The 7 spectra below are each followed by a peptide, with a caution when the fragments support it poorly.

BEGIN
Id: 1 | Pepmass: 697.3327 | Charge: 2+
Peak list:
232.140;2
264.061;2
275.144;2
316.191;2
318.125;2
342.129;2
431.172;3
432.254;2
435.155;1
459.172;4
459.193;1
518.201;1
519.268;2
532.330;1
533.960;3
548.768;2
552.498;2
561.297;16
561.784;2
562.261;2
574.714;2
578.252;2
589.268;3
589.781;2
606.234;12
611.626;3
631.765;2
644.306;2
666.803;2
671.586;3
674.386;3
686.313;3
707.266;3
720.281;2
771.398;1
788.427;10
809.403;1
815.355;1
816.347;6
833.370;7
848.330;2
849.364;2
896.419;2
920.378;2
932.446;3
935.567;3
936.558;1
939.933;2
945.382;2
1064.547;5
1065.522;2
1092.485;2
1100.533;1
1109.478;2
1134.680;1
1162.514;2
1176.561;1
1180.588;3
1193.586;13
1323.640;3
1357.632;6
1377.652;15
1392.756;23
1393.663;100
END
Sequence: AEEEFNIEK[Lactyl]GR
Chance of being right: 90%
Formula: C59H92N16O23 | Error: -0.9 ppm | Backbone bonds with an ion: 8 of 10
Fragment assignments: 232.14 = y2, 432.25 = y3, 459.17 = b4, 561.30 = y4, 606.23 = b5, 674.39 = y5, 720.28 = b6, 771.40 = y6-NH3, 788.43 = y6, 815.36 = b7-H2O, 816.35 = b7-NH3, 833.37 = b7, 945.38 = b8-NH3, 1064.55 = y8, 1162.51 = b9, 1176.56 = y9-NH3, 1193.59 = y9, 1393.66 = precursor

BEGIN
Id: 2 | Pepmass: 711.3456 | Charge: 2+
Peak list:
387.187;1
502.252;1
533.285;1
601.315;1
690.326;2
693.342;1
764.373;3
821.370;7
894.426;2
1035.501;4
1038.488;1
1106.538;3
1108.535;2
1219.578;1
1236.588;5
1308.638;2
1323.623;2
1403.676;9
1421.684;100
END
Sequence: VSEAK[hydroxyisobutyryl]MDGIEEK
Chance of being right: 40%
Also possible: anything else - 60%
Fragment assignments: 387.19 = b4, 601.32 = b5, 690.33 = y6, 821.37 = y7, 1035.50 = y8, 1106.54 = y9, 1421.68 = precursor

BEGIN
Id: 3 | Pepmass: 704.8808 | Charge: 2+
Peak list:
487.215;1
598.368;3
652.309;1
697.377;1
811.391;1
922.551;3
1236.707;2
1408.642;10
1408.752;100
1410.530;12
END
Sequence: GDK[Lactyl]NPNIPKPTR
Chance of being right: 35%
Also possible: anything else - 65%
Fragment assignments: 487.22 = b4, 598.37 = y5, 811.39 = b7, 922.55 = y8, 1236.71 = y10, 1408.75 = precursor

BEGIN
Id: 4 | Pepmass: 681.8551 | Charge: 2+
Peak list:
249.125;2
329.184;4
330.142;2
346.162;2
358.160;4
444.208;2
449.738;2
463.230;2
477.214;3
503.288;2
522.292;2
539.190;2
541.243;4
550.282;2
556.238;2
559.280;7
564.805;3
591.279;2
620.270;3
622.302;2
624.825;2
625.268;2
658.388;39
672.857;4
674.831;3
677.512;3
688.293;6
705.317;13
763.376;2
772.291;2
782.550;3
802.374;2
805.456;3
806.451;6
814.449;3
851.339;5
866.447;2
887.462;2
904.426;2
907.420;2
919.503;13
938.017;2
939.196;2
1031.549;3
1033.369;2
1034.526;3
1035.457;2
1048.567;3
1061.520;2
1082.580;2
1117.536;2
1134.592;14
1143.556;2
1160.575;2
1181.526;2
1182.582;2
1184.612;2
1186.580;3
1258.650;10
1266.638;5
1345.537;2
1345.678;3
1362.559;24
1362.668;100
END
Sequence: DISQNFPTK[hydroxyisobutyryl]AR
Chance of being right: 90%
Formula: C59H95N17O20 | Error: +1.3 ppm | Backbone bonds with an ion: 6 of 10
Fragment assignments: 329.18 = int. ISQ, 330.14 = int. SQN, 444.21 = b4, 559.28 = b9(2+), 658.39 = y5, 672.86 = precursor-H2O(2+), 688.29 = b6-NH3, 705.32 = b6, 802.37 = b7, 805.46 = y6, 919.50 = y7, 1134.59 = y9

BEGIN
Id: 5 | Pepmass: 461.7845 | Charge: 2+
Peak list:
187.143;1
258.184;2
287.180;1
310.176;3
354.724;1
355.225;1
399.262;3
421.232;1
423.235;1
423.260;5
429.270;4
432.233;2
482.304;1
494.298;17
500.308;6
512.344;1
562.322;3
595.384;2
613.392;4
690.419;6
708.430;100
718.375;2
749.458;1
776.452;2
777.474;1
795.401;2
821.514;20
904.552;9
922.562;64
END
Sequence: TLK[hydroxyisobutyryl]ALYK
Chance of being right: 90%
Formula: C44H75N9O12 | Error: +1.0 ppm | Backbone bonds with an ion: 6 of 6
Fragment assignments: 187.14 = a2, 310.18 = y2, 399.26 = int. LK[hydroxyisobutyryl]A, 423.26 = y3, 429.27 = b3, 494.30 = y4, 500.31 = b4, 512.34 = int. LK[hydroxyisobutyryl]AL, 562.32 = int. K[hydroxyisobutyryl]ALY, 595.38 = b5-H2O, 613.39 = b5, 708.43 = y5, 776.45 = b6, 821.51 = y6, 922.56 = precursor

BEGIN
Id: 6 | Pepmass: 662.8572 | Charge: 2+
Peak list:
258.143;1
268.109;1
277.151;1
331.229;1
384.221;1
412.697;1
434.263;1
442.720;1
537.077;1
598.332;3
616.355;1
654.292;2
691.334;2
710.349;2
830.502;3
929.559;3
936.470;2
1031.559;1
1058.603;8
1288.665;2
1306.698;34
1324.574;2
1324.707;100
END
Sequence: EHEVK[hydroxyisobutyryl]NLLEK
Chance of being right: 40%
Also possible: anything else - 60%
Fragment assignments: 258.14 = y2-H2O, 598.33 = y9(2+), 616.36 = y5, 691.33 = b5-H2O, 929.56 = y7, 936.47 = b7, 1058.60 = y8, 1324.71 = precursor

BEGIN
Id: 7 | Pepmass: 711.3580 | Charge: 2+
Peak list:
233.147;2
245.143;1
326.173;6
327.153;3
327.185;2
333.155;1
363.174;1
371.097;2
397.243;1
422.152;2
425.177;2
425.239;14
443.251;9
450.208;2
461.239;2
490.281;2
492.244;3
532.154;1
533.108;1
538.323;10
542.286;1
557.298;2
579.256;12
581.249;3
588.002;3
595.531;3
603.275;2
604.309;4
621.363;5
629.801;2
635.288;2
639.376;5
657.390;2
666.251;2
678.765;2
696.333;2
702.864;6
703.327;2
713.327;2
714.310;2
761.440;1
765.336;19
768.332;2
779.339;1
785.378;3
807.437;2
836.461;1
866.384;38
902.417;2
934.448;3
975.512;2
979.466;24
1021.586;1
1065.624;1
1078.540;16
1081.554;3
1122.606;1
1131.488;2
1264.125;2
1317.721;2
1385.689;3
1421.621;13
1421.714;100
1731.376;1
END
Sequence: EK[hydroxyisobutyryl]VLTWESGMR
Chance of being right: 90%
Formula: C62H100N16O20S | Error: -0.4 ppm | Backbone bonds with an ion: 6 of 10
Fragment assignments: 326.17 = b2-H2O, 327.15 = b2-NH3, 425.18 = y7-NH3(2+), 425.24 = b3-H2O, 443.25 = b3, 450.21 = y4, 538.32 = b4-H2O, 579.26 = y5, 639.38 = b5-H2O, 657.39 = b5, 765.34 = y6, 866.38 = y7, 979.47 = y8, 1078.54 = y9, 1421.71 = precursor

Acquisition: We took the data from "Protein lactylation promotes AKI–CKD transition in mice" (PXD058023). The sample under study is from Mus musculus. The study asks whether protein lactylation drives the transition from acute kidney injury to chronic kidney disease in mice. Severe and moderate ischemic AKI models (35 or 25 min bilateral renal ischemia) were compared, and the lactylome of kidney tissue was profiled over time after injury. The digesting enzyme was trypsin. For these measurements the instrument was timsTOF Pro. Peaks come from MaxQuant's processed lists, in which most multiply charged fragments are given as 1+.